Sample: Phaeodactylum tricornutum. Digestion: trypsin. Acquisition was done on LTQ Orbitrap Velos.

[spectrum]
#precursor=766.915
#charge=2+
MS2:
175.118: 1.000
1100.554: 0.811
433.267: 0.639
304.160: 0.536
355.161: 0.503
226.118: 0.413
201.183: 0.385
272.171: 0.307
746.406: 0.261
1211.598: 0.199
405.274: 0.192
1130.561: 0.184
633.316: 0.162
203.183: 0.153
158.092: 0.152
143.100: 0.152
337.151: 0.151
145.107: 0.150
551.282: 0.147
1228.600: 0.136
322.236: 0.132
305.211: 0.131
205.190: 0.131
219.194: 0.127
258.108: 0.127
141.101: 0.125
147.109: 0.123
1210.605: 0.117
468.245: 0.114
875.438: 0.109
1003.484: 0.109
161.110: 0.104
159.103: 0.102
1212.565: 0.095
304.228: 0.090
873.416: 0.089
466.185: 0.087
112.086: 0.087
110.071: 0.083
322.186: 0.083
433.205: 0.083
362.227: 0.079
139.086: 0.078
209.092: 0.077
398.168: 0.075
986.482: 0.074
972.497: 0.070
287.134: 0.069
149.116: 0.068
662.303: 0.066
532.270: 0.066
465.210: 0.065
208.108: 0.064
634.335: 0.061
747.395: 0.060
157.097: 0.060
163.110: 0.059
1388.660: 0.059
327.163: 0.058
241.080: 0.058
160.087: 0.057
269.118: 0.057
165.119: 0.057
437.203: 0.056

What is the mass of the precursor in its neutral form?
In daltons, 1531.815, from (m/z − 1.00728) × 2.

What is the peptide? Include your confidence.
* [+304.2054]-QPQELTVEER [high]

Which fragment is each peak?
mz,ion
175.12,y1
1100.55,y9
433.27,b1
304.16,y2
355.16,internal-PQE
226.12,internal-PQ
746.41,y6
405.27,a1
633.32,y5
158.09,y1-17
337.15,internal-PQE-18
305.21,intact tag
258.11,internal-QE
468.25,internal-PQEL
875.44,y7
112.09,imm(R-17)
433.21,y3
986.48,y8-17
287.13,y2-17
532.27,y4

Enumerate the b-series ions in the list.
b1.

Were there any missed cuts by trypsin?
No site was missed.

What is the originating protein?
14-3-3 domain-containing protein (PTTT1_LOCUS22223, A0A8J9X2B9), residues 32 to 41.